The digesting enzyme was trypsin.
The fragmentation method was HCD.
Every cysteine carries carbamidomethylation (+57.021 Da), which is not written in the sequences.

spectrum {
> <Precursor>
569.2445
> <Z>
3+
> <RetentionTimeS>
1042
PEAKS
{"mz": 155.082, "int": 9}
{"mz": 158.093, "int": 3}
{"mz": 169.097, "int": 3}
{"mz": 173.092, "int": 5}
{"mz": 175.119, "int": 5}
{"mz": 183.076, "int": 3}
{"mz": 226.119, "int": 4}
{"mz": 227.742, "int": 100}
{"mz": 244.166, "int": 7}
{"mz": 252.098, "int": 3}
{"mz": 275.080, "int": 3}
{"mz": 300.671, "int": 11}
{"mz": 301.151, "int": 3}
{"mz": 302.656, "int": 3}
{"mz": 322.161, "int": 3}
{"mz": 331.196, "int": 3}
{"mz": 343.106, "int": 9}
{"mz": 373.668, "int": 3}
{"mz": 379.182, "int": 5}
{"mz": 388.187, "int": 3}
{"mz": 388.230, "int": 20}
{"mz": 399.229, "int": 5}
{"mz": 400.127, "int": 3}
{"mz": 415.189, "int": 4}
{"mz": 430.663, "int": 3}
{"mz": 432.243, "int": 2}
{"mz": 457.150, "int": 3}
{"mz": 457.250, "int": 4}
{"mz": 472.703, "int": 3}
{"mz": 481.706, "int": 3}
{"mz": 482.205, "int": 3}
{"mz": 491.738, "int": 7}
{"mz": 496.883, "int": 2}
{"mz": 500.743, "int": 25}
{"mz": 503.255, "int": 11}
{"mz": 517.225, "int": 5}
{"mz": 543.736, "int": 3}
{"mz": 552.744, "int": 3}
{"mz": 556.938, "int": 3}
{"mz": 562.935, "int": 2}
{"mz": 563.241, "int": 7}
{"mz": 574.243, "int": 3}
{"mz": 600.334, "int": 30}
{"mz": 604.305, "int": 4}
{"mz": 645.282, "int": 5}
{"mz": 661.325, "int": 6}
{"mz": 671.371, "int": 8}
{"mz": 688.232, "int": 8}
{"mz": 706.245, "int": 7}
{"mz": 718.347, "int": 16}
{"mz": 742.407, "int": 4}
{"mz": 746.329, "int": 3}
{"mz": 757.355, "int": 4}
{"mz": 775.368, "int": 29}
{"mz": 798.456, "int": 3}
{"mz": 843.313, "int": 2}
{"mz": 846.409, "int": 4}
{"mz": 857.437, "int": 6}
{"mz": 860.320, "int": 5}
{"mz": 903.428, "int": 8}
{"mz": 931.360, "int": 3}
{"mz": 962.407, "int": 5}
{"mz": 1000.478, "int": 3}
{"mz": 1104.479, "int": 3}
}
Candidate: EACGGSGSPGAGGGTN[Deamidated]GGVR
Confidence in the match: 0.99
Formula: C64H104N24O29S
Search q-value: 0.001
Neutral mass: 1704.712 Da
Peak identities: 155.08 = int(PG) | 158.09 = y1-NH3 | 173.09 = a2 | 175.12 = y1 | 183.08 = b2-H2O | 226.12 = int(PGA) | 275.08 = int(CGG) | 302.66 = y6²⁺ | 322.16 = y7-H2O²⁺ | 343.11 = b3-H2O | 379.18 = y9-H2O²⁺ | 388.19 = y9²⁺ | 388.23 = y4 | 400.13 = b4-H2O | 415.19 = y10-NH3²⁺ | 457.15 = b5-H2O | 491.74 = y12-H2O²⁺ | 500.74 = y12²⁺ | 503.26 = y5 | 563.24 = prec-H2O³⁺ | 604.31 = y6 | 661.33 = y7 | 688.23 = b8-H2O | 706.25 = b8 | 718.35 = y8 | 757.36 = y9-H2O | 775.37 = y9 | 846.41 = y10 | 860.32 = b10 | 903.43 = y11 | 931.36 = b11 | 1000.48 = y12